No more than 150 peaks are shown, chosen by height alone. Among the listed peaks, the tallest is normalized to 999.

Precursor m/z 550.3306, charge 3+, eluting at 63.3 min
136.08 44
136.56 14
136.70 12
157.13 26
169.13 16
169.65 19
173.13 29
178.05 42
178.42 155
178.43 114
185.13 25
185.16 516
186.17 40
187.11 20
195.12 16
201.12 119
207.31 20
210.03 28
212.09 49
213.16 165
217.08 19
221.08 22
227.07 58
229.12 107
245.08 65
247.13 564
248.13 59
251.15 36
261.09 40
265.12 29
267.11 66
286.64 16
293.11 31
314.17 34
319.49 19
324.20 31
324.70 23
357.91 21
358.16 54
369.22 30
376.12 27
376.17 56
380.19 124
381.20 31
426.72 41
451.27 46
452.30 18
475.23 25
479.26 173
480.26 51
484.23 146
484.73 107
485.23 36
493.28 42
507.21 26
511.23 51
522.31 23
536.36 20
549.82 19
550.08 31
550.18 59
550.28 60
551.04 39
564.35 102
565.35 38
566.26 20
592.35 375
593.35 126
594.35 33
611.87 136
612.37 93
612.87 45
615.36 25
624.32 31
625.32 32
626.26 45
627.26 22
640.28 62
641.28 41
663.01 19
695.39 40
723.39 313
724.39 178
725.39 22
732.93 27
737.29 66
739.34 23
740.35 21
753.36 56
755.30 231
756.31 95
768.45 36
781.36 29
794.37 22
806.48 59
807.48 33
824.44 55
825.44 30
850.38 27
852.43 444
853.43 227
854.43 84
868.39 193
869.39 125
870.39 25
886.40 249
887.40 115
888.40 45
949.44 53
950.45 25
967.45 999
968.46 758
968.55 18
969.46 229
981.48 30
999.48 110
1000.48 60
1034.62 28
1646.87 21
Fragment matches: y3 = 369.22, y5 = 615.36, y11++ = 611.87, y13++ = 732.93, y14++ = 768.45, b2 = 185.13, b3 = 314.17, b10 = 1034.62, y4-NH3 = 451.27, a2 = 157.13, y11++ iso1 = 612.37, y11++ iso2 = 612.87
Peptide: IAELPPKVSVFVPPR 0.30; or something else 0.70

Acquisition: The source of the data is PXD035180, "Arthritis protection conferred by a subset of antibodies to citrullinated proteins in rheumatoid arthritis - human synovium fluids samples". Sample: Homo sapiens. The sample: material: synovial fluid, immunoprecipitated; clinical group: rheumatoid arthritis. The enzyme used for digestion was trypsin. Spectra were acquired by HCD fragmentation; the instrument was Orbitrap Fusion Lumos.